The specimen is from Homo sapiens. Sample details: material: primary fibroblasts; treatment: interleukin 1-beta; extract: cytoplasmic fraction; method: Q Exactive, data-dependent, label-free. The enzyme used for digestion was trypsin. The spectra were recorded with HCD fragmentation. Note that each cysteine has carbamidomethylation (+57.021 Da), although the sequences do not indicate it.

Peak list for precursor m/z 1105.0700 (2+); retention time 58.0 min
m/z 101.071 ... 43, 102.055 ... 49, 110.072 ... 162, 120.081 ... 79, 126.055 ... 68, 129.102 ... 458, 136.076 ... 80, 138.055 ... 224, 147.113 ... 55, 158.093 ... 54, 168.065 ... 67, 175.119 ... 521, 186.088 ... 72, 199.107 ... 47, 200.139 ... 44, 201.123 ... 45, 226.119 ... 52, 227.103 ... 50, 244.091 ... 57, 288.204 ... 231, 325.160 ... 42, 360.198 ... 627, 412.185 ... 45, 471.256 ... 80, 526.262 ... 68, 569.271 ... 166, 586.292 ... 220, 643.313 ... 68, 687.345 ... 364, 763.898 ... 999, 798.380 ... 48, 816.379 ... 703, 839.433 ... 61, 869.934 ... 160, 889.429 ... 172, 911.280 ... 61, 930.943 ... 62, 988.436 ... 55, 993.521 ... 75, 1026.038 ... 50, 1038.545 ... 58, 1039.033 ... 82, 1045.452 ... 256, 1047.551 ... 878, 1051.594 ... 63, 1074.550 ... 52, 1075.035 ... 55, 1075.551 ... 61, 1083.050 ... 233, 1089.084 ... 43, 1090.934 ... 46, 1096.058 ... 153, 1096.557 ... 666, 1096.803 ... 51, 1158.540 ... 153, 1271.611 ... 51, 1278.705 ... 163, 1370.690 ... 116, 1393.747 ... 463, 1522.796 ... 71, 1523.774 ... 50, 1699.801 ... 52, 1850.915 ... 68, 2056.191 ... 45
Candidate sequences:
1. DLKNPDRVLIGGDETPEGQR | confident
Chemical formula: C92H153N29O34 | Monoisotopic mass: 2208.1135 Da | Explained intensity: 72% | Species: Homo sapiens | Precursor neutral mass: 2208.125 Da
Peaks accounted for:
763.898: y(14)++
1047.551: y(19)++
816.379: y(7)
1096.557: prec-NH3++
360.198: y(3)
175.119: y(1)
1393.747: b(13)
687.345: y(6)
1045.452: y(10)
586.292: y(5)
569.271: y(5)-NH3
1278.705: b(12)
869.934: y(16)++
1096.058: prec-H2O++
1158.540: y(11)
1370.690: y(13)
1039.033: y(19)-NH3++
471.256: b(4)
186.088: int(GQ)
1522.796: b(14)
1051.594: b(9)
839.433: b(7)
1038.545: y(19)-H2O++
988.436: y(9)
158.093: y(1)-NH3
1271.611: y(12)
227.103: int(PE)
102.055: immonium E
798.380: y(7)-H2O
199.107: int(TP)
201.123: a(2)
412.185: int(PEGQ)
101.071: immonium Q